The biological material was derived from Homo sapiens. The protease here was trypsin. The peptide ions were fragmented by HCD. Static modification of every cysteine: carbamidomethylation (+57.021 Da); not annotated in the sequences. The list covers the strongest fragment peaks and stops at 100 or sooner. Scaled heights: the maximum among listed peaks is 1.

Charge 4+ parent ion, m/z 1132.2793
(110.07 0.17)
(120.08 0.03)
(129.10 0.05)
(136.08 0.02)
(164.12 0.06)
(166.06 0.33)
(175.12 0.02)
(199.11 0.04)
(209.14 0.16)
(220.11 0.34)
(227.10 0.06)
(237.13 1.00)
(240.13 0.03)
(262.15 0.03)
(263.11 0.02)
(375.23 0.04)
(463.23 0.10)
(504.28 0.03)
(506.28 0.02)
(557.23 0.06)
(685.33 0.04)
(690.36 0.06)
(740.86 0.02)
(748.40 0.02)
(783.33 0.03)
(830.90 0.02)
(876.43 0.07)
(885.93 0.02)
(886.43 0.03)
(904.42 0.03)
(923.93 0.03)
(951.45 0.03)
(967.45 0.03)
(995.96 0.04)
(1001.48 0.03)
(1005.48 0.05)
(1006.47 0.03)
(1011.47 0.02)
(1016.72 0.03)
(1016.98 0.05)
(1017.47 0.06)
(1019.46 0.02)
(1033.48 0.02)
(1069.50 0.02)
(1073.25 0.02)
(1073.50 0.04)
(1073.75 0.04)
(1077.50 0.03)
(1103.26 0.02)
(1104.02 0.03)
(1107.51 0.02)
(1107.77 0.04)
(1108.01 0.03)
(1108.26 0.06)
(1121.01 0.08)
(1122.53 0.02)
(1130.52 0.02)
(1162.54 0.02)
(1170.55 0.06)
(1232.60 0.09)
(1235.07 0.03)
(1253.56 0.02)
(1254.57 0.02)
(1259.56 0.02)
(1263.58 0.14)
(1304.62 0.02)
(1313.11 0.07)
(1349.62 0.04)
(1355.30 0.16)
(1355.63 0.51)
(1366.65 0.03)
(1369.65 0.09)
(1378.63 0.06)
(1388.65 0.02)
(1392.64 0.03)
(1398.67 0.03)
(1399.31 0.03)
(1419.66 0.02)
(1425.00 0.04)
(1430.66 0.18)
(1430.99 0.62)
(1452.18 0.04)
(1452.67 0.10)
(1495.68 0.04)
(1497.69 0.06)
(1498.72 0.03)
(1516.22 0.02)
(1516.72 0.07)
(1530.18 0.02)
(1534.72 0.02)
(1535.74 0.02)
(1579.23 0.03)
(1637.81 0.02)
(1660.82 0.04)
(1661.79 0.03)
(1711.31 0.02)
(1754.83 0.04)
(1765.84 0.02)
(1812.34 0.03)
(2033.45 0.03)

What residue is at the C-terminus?
R = arginine.

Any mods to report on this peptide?
Nope.

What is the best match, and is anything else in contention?
VHPEPGTWDSFLEKFMVGEVSYGSWYQHVQEWWELSR [very strong, 99%]

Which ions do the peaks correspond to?
110.07 imm H | 120.08 imm F | 136.08 imm Y | 175.12 y1 | 199.11 PE-CO internal | 209.14 a2 | 227.10 PE internal | 237.13 b2 | 262.15 y2 | 375.23 y3 | 463.23 b4 | 504.28 y4 | 506.28 KFMV internal | 557.23 PGTWD internal | 685.33 y10 2+ | 690.36 y5 | 740.86 y11-NH3 2+ | 830.90 y12 2+ | 876.43 y6 | 885.93 b15 2+ | 886.43 b8-H2O | 904.42 b8 | 923.93 y13 2+ | 951.45 b16 2+ | 967.45 y14 2+ | 995.96 y15 2+ | 1005.48 y7 | 1019.46 b9 | 1073.25 y35 4+ | 1073.50 y35 4+ M+1 | 1073.75 y35 4+ M+2 | 1077.50 y16 2+ | 1107.51 y36 4+ | 1107.77 y36 4+ M+1 | 1108.01 y36 4+ M+2 | 1108.26 y36 4+ M+3 | 1121.01 y17 2+ | 1170.55 y18 2+ | 1232.60 y9 | 1235.07 y19 2+ | 1253.56 b11 | 1254.57 y20-H2O 2+ | 1263.58 y20 2+ | 1313.11 y21 2+ | 1355.30 y33 3+ | 1355.63 y33 3+ M+1 | 1366.65 b12 | 1369.65 y10 | 1378.63 y22 2+ | 1430.66 y35 3+ | 1430.99 y35 3+ M+1 | 1452.18 y23 2+ | 1495.68 b13 | 1516.22 y24 2+ | 1516.72 y24 2+ M+1 | 1579.23 b27 2+